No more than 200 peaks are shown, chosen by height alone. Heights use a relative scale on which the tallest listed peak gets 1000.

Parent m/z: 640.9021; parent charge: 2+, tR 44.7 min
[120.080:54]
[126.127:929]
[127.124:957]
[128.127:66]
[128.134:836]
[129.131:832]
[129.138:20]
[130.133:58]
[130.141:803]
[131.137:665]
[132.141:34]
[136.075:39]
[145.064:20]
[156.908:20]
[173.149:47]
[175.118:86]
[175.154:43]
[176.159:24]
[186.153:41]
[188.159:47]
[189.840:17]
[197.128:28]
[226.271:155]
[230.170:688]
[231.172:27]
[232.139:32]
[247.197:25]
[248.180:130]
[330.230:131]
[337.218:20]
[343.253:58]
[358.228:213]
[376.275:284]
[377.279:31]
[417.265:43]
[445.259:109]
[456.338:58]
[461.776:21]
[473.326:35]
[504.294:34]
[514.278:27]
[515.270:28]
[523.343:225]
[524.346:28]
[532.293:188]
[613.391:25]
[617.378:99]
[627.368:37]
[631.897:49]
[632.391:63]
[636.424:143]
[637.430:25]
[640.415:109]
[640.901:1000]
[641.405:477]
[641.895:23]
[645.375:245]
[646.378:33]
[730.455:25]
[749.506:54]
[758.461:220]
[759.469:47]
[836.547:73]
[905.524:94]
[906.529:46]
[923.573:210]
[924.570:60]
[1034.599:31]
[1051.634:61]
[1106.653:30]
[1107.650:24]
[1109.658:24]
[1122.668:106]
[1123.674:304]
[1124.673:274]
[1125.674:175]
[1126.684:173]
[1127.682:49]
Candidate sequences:
* (tmt)-QSSLLFK(tmt) (firm)
Theoretical neutral mass: 1279.7906 Da
Precursor error: -0.7 ppm
Protein match: Gamma-tubulin complex component 4 (TUBGCP4, Q9UGJ1)
Taxon: Homo sapiens
Ions assigned: 120.080 is Imm-F; 126.127 is reporter ion; 127.124 is reporter ion; 128.127 is reporter ion; 128.134 is reporter ion; 129.131 is reporter ion; 129.138 is reporter ion; 130.133 is reporter ion; 130.141 is reporter ion; 131.137 is reporter ion; 132.141 is reporter ion 13C; 230.170 is intact tag; 231.172 is intact tag 13C; 330.230 is a1; 358.228 is b1; 376.275 is y1; 377.279 is y1 13C; 417.265 is a2; 445.259 is b2; 504.294 is a3; 514.278 is b3-H2O; 515.270 is b3-NH3; 523.343 is y2; 524.346 is y2 13C; 532.293 is b3; 617.378 is a4; 627.368 is b4-H2O; 631.897 is parent-H2O++; 632.391 is parent-NH3++; 636.424 is y3; 637.430 is y3 13C; 640.901 is parent++; 641.405 is parent++ 13C; 645.375 is b4; 646.378 is b4 13C; 749.506 is y4; 758.461 is b5; 759.469 is b5 13C; 836.547 is y5; 905.524 is b6; 906.529 is b6 13C; 923.573 is y6; 924.570 is y6 13C

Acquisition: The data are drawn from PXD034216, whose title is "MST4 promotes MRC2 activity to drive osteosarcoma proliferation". The analysed material came from Homo sapiens. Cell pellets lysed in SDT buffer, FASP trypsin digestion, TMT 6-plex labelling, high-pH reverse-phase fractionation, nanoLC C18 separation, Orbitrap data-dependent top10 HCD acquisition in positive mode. Recorded for this sample: strain: SaOS-2; material: osteosarcoma cells; tmt mix: MST4 overexpression and empty vector control, three replicates each. Proteolysis: trypsin. Setup: Orbitrap Fusion, HCD.